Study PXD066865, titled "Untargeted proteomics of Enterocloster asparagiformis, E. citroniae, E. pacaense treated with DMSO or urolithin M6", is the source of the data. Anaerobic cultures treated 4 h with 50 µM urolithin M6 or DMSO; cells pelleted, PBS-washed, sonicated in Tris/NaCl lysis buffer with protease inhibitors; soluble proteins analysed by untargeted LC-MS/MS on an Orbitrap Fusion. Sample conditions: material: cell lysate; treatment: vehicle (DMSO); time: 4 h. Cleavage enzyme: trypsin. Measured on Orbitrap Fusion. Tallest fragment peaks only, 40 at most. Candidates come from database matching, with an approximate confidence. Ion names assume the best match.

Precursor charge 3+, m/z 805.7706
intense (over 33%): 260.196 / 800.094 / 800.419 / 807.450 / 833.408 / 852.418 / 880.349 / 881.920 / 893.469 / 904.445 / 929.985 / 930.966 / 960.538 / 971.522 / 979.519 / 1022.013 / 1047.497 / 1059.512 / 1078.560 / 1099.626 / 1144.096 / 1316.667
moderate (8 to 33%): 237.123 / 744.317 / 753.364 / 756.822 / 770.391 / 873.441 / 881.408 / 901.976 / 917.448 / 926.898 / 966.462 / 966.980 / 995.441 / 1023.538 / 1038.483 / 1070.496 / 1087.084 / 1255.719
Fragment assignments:
ion	m/z
y(2) +LK	260.196
y(9)	971.522
y(10) +K	1099.626
y(12) +GV	1255.719
y(16)^2	807.450
y(18)^2 +NM	929.985
y(19)^2 +V	979.519
y(22)^2 +DTI	1144.096
b(10)	1047.497
b(13) +IGV	1316.667
b(17)^2	873.441
b(20)^2 +SPL	1022.013
b(21)^2 +I	1078.560
precursor-NH3^3	800.094
Top hit: KDTIVNMGGMIGVKDGESPLILK
Estimated confidence: firm
PTMs: none | Formula: C105H183N27O33S2 | Theoretical neutral mass: 2414.2913 Da | Taxon: Enterocloster citroniae